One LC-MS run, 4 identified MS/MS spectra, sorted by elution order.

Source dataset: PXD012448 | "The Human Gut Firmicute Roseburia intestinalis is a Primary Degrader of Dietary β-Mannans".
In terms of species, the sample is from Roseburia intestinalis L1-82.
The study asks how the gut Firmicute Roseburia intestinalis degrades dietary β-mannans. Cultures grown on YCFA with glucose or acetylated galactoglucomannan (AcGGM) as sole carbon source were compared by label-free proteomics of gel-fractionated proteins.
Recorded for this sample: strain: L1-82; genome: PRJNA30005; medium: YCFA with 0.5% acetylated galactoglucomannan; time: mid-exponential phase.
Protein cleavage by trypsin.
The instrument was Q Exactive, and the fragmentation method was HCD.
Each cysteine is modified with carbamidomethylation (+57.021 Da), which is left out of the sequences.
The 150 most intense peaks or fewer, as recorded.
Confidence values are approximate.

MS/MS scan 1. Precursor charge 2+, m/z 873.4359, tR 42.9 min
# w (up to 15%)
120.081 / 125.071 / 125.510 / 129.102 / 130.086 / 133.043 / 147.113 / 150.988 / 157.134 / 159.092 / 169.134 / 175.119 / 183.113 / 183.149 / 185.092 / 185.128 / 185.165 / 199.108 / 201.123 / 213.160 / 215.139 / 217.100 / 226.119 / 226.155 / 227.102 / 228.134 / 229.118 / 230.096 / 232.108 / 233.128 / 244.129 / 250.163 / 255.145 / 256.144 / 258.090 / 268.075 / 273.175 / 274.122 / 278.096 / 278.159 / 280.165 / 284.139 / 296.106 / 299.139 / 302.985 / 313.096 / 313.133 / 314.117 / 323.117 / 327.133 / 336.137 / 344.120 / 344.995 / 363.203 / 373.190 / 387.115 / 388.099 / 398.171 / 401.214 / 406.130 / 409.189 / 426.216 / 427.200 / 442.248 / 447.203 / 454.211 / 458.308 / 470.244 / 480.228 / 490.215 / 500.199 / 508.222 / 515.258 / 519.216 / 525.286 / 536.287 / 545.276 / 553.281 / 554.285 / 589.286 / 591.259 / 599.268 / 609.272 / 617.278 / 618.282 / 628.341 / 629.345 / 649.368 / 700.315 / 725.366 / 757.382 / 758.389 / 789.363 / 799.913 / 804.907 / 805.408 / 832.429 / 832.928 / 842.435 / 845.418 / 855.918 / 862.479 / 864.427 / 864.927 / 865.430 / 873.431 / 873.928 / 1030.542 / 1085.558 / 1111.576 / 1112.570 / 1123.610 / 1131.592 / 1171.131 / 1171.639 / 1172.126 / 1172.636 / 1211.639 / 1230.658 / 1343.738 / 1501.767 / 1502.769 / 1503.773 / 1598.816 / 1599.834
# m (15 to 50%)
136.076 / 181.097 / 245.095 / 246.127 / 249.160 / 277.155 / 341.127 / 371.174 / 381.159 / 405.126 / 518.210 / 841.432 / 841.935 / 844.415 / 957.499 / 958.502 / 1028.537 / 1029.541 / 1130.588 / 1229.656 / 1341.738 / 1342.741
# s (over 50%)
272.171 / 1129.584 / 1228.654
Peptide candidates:
* M(ox)PCLVTALSELNEPR (confidence 0.99)
Identified fragments: y1 (175.119); y2 (272.171); y3 (401.214); y4 (515.258); y5 (628.341); y6 (757.382); y7 (844.415); y8 (957.499); y9 (1028.537); y10 (1129.584); y11 (1228.654); y12 (1341.738); y13 (1501.767); y14 (1598.816); y14(2+) (799.913); b2 (245.095); b3 (405.126); b4 (518.210); b5 (617.278); b7 (789.363); y2-17 (255.145); y8-18(2+) (470.244); y10-18 (1111.576); b2-64 (181.097); b3-64 (341.127); b3-18 (387.115); b4-64 (454.211); b4-18 (500.199); b5-64 (553.281); b5-18 (599.268); b6-18 (700.315); b7-64 (725.366); a2 (217.100); a4 (490.215); a5 (589.286); prec-64(2+) (841.432); prec-18(2+) (864.427); prec(2+) (873.431); internal-AL-28 (157.134); internal-VT-18 (183.113); internal-AL (185.128); internal-LV-28 (185.165); internal-EP-28 (199.108); internal-VT (201.123); internal-LV (213.160); internal-EP (227.102); internal-LN (228.134); internal-PC-28 (230.096); internal-CL-28 (246.127); internal-PC (258.090); internal-CL (274.122); internal-PCL (371.174); internal-CLV (373.190); imm(C(cam)) (133.043); y2 13C (273.175); b3 13C (406.130); b4 13C (519.216); b5-64 13C (554.285); b5 13C (618.282); y5 13C (629.345); y6 13C (758.389); prec-64(2+) 13C (841.935); prec-64(2+) 13C2 (842.435); y7 13C (845.418); prec-18(2+) 13C (864.927); prec-18(2+) 13C2 (865.430); prec(2+) 13C (873.928); y8 13C (958.502); y9 13C (1029.541); y9 13C2 (1030.542); y10-18 13C (1112.570); y10 13C (1130.588); y10 13C2 (1131.592); y11 13C (1229.656); y11 13C2 (1230.658); y12 13C (1342.741); y12 13C2 (1343.738); y13 13C (1502.769); y13 13C2 (1503.773)

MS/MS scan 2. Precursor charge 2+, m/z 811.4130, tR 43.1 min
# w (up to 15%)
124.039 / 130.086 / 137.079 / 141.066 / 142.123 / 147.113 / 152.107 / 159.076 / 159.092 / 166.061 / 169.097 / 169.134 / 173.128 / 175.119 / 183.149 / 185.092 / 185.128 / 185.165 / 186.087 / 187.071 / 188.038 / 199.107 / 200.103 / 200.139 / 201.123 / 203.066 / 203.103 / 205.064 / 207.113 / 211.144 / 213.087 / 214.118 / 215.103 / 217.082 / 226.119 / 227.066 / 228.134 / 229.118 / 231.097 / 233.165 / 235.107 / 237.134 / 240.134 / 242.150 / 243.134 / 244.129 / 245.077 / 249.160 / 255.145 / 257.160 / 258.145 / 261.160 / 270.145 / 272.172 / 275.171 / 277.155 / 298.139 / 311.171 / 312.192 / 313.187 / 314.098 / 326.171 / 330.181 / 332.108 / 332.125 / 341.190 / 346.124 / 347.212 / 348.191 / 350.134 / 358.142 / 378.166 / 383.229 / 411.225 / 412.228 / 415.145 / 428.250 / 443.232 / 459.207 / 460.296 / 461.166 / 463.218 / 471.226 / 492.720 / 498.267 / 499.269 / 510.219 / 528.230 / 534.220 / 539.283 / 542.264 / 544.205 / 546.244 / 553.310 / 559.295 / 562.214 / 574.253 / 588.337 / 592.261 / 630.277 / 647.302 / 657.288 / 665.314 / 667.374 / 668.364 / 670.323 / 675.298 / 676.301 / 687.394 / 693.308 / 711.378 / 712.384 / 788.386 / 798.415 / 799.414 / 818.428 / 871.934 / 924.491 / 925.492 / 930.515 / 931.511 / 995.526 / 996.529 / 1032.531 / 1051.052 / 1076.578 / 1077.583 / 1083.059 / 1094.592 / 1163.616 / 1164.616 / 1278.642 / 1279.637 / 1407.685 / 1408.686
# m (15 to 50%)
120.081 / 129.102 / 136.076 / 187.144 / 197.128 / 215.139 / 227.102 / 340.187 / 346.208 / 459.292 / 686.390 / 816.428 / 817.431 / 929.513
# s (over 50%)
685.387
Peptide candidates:
* LTEDSFLMPEIAQK (confidence 0.99)
Identified fragments: y1 (147.113); y2 (275.171); y3 (346.208); y4 (459.292); y5 (588.337); y6 (685.387); y7 (816.428); y8 (929.513); y9 (1076.578); y10 (1163.616); y11 (1278.642); y12 (1407.685); b2 (215.139); b4 (459.207); b5 (546.244); b6 (693.308); y1-18 (129.102); y1-17 (130.086); y2-18 (257.160); y2-17 (258.145); y6-18 (667.374); y6-17 (668.364); y7-18 (798.415); b2-18 (197.128); b3-18 (326.171); b5-18 (528.230); b6-18 (675.298); b7-18 (788.386); a2 (187.144); a6 (665.314); internal-IA (185.128); internal-PE-28 (199.107); internal-AQ (200.103); internal-DS (203.066); internal-TE-28 (203.103); internal-SF-28 (207.113); internal-TE-18 (213.087); internal-ED-28 (217.082); internal-ED-18 (227.066); internal-PE (227.102); internal-TE (231.097); internal-FL-28 (233.165); internal-SF (235.107); internal-EI (243.134); internal-ED (245.077); internal-FL (261.160); internal-IAQ (313.187); internal-EDS-18 (314.098); internal-SFL-18 (330.181); internal-EDS (332.108); internal-DSF-18 (332.125); internal-PEI (340.187); internal-TED (346.124); internal-SFL (348.191); internal-DSF (350.134); internal-MPE (358.142); internal-PEIA (411.225); internal-DSFL (463.218); internal-LMPE (471.226); internal-PEIAQ (539.283); imm(F) (120.081); internal-PEI 13C (341.190); y3 13C (347.212); internal-PEIA 13C (412.228); y4 13C (460.296); b6-18 13C (676.301); y6 13C (686.390); y6 13C2 (687.394); y7-18 13C (799.414); y7 13C (817.431); y7 13C2 (818.428); y8 13C (930.515); y8 13C2 (931.511); y9 13C (1077.583); y10 13C (1164.616); y11 13C (1279.637); y12 13C (1408.686)
Looks chimeric with: VDYYGTPTAIQQVANVNVPEPR/3 at m/z 811.08, with y1 (175.119); b2 (215.103); y2 (272.172); b3 (378.166); y4 (498.267); y6 (711.378); y8 (924.491); y9 (995.526); y10 (1094.592)

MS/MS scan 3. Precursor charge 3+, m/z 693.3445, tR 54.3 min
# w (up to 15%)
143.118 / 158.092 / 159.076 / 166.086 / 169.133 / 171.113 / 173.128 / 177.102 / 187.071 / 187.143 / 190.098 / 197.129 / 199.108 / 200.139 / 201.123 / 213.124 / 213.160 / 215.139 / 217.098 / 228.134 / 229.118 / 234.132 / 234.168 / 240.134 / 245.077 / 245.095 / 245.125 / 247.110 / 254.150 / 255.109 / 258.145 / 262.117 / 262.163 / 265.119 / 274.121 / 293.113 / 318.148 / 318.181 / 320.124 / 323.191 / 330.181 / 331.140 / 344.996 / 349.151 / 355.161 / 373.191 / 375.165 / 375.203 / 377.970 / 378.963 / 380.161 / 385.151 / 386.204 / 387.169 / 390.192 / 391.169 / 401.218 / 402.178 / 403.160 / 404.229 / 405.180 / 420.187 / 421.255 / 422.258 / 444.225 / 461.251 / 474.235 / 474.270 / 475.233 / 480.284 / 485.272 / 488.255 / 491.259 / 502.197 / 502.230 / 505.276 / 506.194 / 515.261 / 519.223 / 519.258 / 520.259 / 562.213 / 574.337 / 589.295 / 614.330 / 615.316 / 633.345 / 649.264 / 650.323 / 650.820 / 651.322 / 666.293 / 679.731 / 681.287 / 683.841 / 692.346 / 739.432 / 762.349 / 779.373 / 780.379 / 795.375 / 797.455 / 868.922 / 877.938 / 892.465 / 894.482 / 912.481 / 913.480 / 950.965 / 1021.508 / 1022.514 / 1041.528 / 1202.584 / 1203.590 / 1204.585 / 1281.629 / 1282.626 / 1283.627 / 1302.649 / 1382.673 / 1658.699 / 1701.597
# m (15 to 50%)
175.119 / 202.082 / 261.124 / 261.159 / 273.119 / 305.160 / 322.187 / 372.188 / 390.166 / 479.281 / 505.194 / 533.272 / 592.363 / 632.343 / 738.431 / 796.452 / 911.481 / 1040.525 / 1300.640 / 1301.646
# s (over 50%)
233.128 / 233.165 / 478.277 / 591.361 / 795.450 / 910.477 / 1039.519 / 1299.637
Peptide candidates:
* IFNSAVM(ox)PYEDGFIGVFR (confidence 0.99)
Identified fragments: y1 (175.119); y2 (322.187); y3 (421.255); y4 (478.277); y5 (591.361); y6 (738.431); y7 (795.450); y8 (910.477); y9 (1039.519); y10 (1202.584); y11 (1299.637); y11(2+) (650.323); b2 (261.159); b3 (375.203); b5 (533.272); b6 (632.343); b7 (779.373); y1-17 (158.092); y2-17 (305.160); y3-17 (404.229); y4-17 (461.251); y5-17 (574.337); y8-18 (892.465); y9-18 (1021.508); y11-18 (1281.629); y12-64 (1382.673); b4-18 (444.225); b5-18 (515.261); b6-18 (614.330); b6-17 (615.316); b7-17 (762.349); a2 (233.165); a5 (505.276); internal-AV-28 (143.118); internal-SA (159.076); internal-AV (171.113); internal-NS (202.082); internal-PY-28 (233.128); internal-SAV-18 (240.134); internal-ED (245.077); internal-M(ox)P (245.095); internal-VM(ox) (247.110); internal-NSA-18 (255.109); internal-SAV (258.145); internal-PY (261.124); internal-FN (262.117); internal-YE-28 (265.119); internal-NSA (273.119); internal-YE (293.113); internal-AVM(ox) (318.148); internal-GFI (318.181); internal-DGF (320.124); internal-FNS-18 (331.140); internal-FNS (349.151); internal-NSAV (372.188); internal-PYE (390.166); internal-SAVM(ox) (405.180); internal-FNSA (420.187); internal-PYED (505.194); internal-PYEDG (562.213); internal-PY-28 13C (234.132); a2 13C (234.168); b2 13C (262.163); internal-NSA 13C (274.121); y2 13C (323.191); internal-NSAV 13C (373.191); internal-PYE 13C (391.169); y3 13C (422.258); y4 13C (479.281); y4 13C2 (480.284); internal-PYED 13C (506.194); y5 13C (592.363); b6 13C (633.345); y6 13C (739.432); b7 13C (780.379); y7 13C (796.452); y7 13C2 (797.455); y8 13C (911.481); y8 13C2 (912.481); y8 13C3 (913.480); y9-18 13C (1022.514); y9 13C (1040.525); y9 13C2 (1041.528); y10 13C (1203.590); y10 13C2 (1204.585); y11-18 13C (1282.626); y11-18 13C2 (1283.627); y11 13C (1300.640); y11 13C2 (1301.646); y11 13C3 (1302.649)

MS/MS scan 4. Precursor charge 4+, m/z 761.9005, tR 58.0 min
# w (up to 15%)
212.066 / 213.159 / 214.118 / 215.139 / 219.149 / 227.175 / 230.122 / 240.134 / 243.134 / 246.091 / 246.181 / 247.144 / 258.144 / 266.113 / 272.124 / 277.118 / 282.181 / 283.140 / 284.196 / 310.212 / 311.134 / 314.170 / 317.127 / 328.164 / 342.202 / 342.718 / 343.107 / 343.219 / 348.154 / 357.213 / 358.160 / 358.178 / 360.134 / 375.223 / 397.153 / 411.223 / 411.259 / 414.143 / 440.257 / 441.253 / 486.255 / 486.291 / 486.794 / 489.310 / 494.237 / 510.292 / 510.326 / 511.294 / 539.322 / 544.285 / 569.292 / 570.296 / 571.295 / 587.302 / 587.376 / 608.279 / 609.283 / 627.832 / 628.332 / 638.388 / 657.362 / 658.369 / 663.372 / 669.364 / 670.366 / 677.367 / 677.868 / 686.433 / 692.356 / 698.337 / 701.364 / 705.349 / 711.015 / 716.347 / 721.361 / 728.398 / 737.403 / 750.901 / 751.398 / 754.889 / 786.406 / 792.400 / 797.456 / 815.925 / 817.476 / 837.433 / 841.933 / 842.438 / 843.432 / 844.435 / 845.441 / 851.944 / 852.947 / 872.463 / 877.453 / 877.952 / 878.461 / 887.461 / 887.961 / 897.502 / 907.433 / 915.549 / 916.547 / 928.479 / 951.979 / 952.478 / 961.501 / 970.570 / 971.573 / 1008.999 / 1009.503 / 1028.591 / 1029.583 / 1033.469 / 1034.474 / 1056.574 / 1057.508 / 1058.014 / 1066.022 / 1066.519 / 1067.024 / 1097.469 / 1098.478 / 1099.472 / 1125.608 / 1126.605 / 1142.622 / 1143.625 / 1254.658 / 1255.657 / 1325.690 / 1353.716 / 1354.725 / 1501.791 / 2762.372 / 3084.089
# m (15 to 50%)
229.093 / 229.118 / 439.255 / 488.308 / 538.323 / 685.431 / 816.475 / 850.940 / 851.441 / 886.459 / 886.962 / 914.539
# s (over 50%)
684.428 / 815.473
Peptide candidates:
* VEEKTEKPALEVFEAAMNNVMPVLEVK (confidence 0.99)
Identified fragments: y2 (246.181); y3 (375.223); y4 (488.308); y5 (587.376); y6 (684.428); y6(2+) (342.718); y7 (815.473); y8 (914.539); y10 (1142.622); b2 (229.118); b3 (358.160); b4 (486.255); b5 (587.302); b6 (716.347); b7 (844.435); b10 (1125.608); b11 (1254.658); b11(2+) (627.832); b12 (1353.716); b12(2+) (677.367); b13(2+) (750.901); b15(2+) (850.940); b16(2+) (886.459); b17(2+) (951.979); b18(2+) (1008.999); b19(2+) (1066.022); b19(3+) (711.015); y3-18 (357.213); y7-18 (797.456); y8-17 (897.502); y11-18(2+) (628.332); b5-18 (569.292); b6-18 (698.337); b15-18(2+) (841.933); b16-18(2+) (877.453); b16-17(2+) (877.952); b19-17(2+) (1057.508); internal-VL (213.159); internal-NV (214.118); internal-LE-28 (215.139); internal-VF-28 (219.149); internal-NN (229.093); internal-EK-18 (240.134); internal-LE (243.134); internal-MN (246.091); internal-VF (247.144); internal-EK (258.144); internal-EAA (272.124); internal-FE (277.118); internal-PAL (282.181); internal-PVL (310.212); internal-ALE (314.170); internal-AMN (317.127); internal-NNV (328.164); internal-LEV (342.202); internal-FEA (348.154); internal-MNN (360.134); internal-PALE (411.223); internal-PVLE (439.255); internal-MPVL (441.253); internal-PALEV (510.292); internal-PVLEV (538.323); internal-PALEVF (657.362); b2 13C (230.122); y6(2+) 13C (343.219); internal-PVLE 13C (440.257); y4 13C (489.310); internal-PALEV 13C (511.294); internal-PVLEV 13C (539.322); internal-PALEVF 13C (658.369); b12(2+) 13C (677.868); y6 13C (685.431); y6 13C2 (686.433); b13(2+) 13C (751.398); y7 13C (816.475); y7 13C2 (817.476); b15-18(2+) 13C (842.438); b7 13C (845.441); b15(2+) 13C (851.441); b15(2+) 13C2 (851.944); b16-17(2+) 13C (878.461); b16(2+) 13C (886.962); b16(2+) 13C2 (887.461); b16(2+) 13C3 (887.961); y8 13C (915.549); y8 13C2 (916.547); b17(2+) 13C (952.478); b18(2+) 13C (1009.503); b19-17(2+) 13C (1058.014); b19(2+) 13C (1066.519); b19(2+) 13C2 (1067.024); b10 13C (1126.605); y10 13C (1143.625); b11 13C (1255.657); b12 13C (1354.725)